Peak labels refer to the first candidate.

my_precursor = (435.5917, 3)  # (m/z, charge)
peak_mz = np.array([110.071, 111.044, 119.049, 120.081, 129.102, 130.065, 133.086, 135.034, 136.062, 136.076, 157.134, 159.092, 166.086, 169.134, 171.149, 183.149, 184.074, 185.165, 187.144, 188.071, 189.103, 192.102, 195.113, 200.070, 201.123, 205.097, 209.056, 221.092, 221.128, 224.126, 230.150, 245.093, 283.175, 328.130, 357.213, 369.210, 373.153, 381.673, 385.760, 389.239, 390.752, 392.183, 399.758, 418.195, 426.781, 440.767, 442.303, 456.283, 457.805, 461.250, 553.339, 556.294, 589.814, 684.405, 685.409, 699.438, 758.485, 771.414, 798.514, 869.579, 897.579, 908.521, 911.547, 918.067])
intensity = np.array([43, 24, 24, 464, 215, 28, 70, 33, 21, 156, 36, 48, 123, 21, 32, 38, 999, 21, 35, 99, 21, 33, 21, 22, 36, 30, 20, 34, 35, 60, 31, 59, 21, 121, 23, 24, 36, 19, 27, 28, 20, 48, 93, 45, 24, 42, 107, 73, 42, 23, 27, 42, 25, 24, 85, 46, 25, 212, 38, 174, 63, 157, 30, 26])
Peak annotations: 166.09 y1 | 230.15 b2 | 442.30 b4 | 699.44 b6 | 798.51 b7 | 399.76 b7²⁺ | 897.58 b8 | 390.75 b7-H2O²⁺ | 869.58 a8 | 357.21 int. VKE | 456.28 int. VKEV | 120.08 Imm-F
Best hit: KTLVKEVVQNF
Posterior probability: 99%
Calculated mass: 1303.7500 Da; Precursor mass error: +2.5 ppm; Explained intensity: 27%; Cleavages seen: 6 of 10; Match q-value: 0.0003; Source protein: Coactosin-like protein (COTL1, Q14019); Location: 98-108; Residues whose order the peaks leave open: K1-T2, L3-V4, K5-E6, Q9-N10

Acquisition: Sampled organism(s): Homo sapiens. The sample: material: primary tumor tissue (colon); clinical group: colorectal adenocarcinoma; extract: HLA class I peptides (W6/32 immunoprecipitation). Digestion enzyme: none used. Mass spectrometer: Orbitrap Ascend.